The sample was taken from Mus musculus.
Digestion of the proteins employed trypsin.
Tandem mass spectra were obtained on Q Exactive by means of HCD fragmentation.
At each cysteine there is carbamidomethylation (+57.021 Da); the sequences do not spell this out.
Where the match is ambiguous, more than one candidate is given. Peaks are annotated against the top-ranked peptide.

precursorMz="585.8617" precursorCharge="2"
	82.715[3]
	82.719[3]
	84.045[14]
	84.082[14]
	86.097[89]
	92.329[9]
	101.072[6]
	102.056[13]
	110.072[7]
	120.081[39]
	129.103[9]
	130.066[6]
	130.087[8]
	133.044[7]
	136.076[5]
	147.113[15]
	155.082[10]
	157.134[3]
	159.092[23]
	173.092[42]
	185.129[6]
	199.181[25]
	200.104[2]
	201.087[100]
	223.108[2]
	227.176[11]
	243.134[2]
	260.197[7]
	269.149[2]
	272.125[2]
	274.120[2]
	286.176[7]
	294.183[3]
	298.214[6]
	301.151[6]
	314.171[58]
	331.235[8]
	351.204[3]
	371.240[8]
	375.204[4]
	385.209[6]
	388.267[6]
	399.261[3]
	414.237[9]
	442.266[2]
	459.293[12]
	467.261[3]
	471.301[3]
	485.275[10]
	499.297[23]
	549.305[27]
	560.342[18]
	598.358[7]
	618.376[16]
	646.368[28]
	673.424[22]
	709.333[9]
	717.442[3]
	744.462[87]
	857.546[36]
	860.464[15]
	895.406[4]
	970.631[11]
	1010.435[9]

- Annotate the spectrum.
  147.113 y1 +K | 260.197 y2 +L | 331.235 y3 +A | 459.293 y4 +Q | 560.342 y5 +T | 673.424 y6 +L | 744.462 y7 +A | 857.546 y8 +I | 970.631 y9 +L | 201.087 b2 +AE | 314.171 b3 +L | 129.103 y1-H2O | 130.087 y1-NH3 | 442.266 y4-NH3 | 173.092 a2 | 286.176 a3 | 157.134 internal IA-CO | 185.129 internal IA | 199.181 internal LI-CO | 200.104 internal QA | 227.176 internal LI | 243.134 internal EL | 298.214 internal LIA | 301.151 internal TQA | 399.261 internal IALT | 414.237 internal ALTQ | 84.045 immonium E-H2O | 84.082 immonium K-NH3 | 86.097 immonium L/I | 101.072 immonium Q | 102.056 immonium E

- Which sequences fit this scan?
  AELIALTQALK
P(correct): 99%
Probable second peptide in the scan: RTIQFVDWCPTGFK (3+), giving 294.183 y2 | 351.204 y3 | 371.240 b3 | 499.297 b4 | 549.305 y5 | 646.368 b5 | 709.333 y6 | 860.464 b7 | 1010.435 y8